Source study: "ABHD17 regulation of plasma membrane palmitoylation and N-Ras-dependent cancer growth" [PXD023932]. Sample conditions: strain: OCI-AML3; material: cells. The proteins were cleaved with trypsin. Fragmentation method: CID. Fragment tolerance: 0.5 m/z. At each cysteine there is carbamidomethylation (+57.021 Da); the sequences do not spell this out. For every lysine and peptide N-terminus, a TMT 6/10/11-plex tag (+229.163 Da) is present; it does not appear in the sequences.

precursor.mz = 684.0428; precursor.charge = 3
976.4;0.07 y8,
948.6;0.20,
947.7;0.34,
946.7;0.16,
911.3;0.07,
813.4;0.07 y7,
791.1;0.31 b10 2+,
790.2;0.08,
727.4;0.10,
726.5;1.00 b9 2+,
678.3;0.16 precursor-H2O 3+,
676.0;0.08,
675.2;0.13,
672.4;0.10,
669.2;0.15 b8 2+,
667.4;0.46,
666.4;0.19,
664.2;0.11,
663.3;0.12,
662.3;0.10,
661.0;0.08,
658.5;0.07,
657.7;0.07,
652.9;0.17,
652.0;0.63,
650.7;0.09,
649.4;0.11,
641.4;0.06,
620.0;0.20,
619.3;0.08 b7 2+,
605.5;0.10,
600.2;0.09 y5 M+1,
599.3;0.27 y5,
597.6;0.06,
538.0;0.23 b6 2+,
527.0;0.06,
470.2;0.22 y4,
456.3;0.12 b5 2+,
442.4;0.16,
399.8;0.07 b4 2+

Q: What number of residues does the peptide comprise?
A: The peptide has 14 residues.

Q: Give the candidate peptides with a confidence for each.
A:
1. KGPGLYYVDEHGTR, 0.99